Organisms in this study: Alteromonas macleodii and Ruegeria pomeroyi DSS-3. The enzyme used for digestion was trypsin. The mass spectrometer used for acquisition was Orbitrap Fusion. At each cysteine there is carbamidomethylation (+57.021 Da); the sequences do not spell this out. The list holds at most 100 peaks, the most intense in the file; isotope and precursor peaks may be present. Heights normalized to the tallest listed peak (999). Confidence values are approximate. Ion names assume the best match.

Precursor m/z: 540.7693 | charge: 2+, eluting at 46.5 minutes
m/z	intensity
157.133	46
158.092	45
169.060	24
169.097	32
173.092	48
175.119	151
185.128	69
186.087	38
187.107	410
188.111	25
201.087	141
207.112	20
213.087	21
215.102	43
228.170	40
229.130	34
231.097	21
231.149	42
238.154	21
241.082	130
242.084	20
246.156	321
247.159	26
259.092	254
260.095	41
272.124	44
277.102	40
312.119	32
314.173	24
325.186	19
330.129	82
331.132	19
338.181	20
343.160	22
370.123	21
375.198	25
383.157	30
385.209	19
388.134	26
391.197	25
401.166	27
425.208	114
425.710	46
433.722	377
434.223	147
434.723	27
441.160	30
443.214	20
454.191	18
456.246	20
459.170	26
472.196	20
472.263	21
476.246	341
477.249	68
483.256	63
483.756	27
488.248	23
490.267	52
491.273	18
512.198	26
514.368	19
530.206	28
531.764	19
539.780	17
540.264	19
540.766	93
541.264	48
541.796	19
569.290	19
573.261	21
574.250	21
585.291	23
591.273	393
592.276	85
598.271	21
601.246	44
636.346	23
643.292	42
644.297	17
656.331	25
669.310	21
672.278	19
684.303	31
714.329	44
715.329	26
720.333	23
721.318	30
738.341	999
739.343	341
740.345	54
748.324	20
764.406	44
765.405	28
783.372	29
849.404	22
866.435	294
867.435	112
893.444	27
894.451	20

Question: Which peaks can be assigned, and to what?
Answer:
y1	175.119
y2	246.156
y3	375.198
y4	476.246
y5	591.273
y6	738.341
y7	866.435
y7^2	433.722
y8^2	483.256
b2	215.102
b4	490.267
y1-17	158.092
y2-17	229.130
y5-18	573.261
y5-17	574.250
y6-18	720.333
y6-17	721.318
y7-17	849.404
y7-17^2	425.208
b3-18	325.186
a2	187.107
precursor-18^2	531.764
precursor^2	540.766
internal-EA-28	173.092
internal-EA	201.087
internal-TE-18	213.087
internal-VK	228.170
internal-TE	231.097
internal-KFN(deam)	391.197
a2 iso1	188.111
y2 iso1	247.159
y7-17^2 iso1	425.710
y7^2 iso1	434.223
y7^2 iso2	434.723
y4 iso1	477.249
y8^2 iso1	483.756
b4 iso1	491.273
precursor^2 iso1	541.264
y5 iso1	592.276
y6 iso1	739.343
y6 iso2	740.345
y7 iso1	867.435

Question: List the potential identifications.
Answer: DVKFN(deam)TEAR (confidence 99%)

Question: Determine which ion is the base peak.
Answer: Peak m/z 738.341 -> y6: the last 6 residues (FNTEAR), charge 1+.